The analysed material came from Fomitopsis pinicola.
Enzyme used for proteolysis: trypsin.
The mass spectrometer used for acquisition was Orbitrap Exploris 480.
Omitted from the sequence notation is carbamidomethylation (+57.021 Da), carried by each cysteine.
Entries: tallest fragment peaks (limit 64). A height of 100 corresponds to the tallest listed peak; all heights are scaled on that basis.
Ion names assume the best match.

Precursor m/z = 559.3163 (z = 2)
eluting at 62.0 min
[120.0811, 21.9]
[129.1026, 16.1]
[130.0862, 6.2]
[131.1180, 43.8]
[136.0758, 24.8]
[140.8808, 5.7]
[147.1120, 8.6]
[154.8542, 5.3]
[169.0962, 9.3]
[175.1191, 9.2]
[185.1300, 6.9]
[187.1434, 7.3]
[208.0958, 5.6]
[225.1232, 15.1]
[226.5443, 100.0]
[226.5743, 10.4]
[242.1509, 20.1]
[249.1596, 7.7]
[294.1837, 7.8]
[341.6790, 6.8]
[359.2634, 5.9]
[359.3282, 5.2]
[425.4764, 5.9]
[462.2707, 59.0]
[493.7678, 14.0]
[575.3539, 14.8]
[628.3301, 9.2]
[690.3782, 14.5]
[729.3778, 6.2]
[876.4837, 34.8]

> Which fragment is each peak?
{"F immonium": 120.0811, "y(1)-18": 129.1026, "y(1)-17": 130.0862, "y(1)": 147.1120, "internal PA": 169.0962, "b(2)-17": 225.1232, "b(2)": 242.1509, "y(2)": 294.1837, "y(4)": 462.2707, "y(9)-18(2+)": 493.7678, "y(5)": 575.3539, "y(6)": 690.3782, "y(8)": 876.4837}

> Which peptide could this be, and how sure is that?
LQSVDLPAFK 99%

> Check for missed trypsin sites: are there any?
No missed cleavages.

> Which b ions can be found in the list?
b2.

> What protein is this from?
NmrA-like domain-containing protein (FOMPIDRAFT_1025493, S8DYP4, Fomitopsis schrenkii), residues 254 to 263 (other genes whose proteins hold it: 1).